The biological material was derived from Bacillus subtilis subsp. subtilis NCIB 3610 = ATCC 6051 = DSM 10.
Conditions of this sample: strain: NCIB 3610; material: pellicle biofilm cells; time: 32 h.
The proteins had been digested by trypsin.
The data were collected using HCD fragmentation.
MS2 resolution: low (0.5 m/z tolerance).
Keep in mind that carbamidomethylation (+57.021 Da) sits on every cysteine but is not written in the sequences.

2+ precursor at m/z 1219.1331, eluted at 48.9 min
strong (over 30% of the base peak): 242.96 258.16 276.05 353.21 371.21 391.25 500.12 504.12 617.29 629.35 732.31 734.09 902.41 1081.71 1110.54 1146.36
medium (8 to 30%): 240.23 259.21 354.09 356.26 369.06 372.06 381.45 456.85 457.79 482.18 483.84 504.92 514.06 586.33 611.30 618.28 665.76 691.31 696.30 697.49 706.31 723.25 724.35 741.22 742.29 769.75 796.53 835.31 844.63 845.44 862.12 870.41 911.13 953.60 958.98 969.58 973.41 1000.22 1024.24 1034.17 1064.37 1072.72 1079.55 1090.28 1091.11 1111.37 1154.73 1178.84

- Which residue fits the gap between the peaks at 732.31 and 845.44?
  Delta = 113.13; match: leucine or isoleucine (L/I) (residue mass 113.08).

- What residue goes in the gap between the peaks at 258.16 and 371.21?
  The observed gap, 113.05, agrees with the residue mass of leucine or isoleucine (L/I), 113.08.

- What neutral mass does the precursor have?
  The expression (m/z − 1.00728) × 2 evaluates to 2436.252 Da.

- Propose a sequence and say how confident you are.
  EKLEEIQETLNHQLDLIDEK - 99%

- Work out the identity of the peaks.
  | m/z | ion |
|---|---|
| 258.16 | b2+ |
| 276.05 | y2+ |
| 353.21 | b3-H2O+ |
| 371.21 | b3+ |
| 391.25 | y3+ |
| 482.18 | b4-H2O+ |
| 500.12 | b4+ |
| 504.12 | y4+ |
| 504.92 | y4+ 13C |
| 611.30 | b5-H2O+ |
| 617.29 | y5+ |
| 618.28 | y5+ 13C |
| 629.35 | b5+ |
| 732.31 | y6+ |
| 742.29 | b6+ |
| 845.44 | y7+ |
| 870.41 | b7+ |
| 969.58 | y16++ |
| 973.41 | y8+ |
| 1034.17 | y17++ |
| 1081.71 | b18++ or y18-H2O++ |
| 1110.54 | y9+ |
| 1111.37 | y9+ 13C |
| 1154.73 | y19++ |

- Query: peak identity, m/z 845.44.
  m/z 845.44 = y7+; the last 7 residues (LDLIDEK), charge 1+.

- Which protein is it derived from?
  HTH-type transcriptional regulator YfmP (yfmP, O06474), residues 95 to 114.

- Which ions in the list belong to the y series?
  y2, y3, y4, y5, y6, y7, y8, y9, y16, y17 and y19.

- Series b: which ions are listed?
  b2, b3, b4, b5, b6 and b7.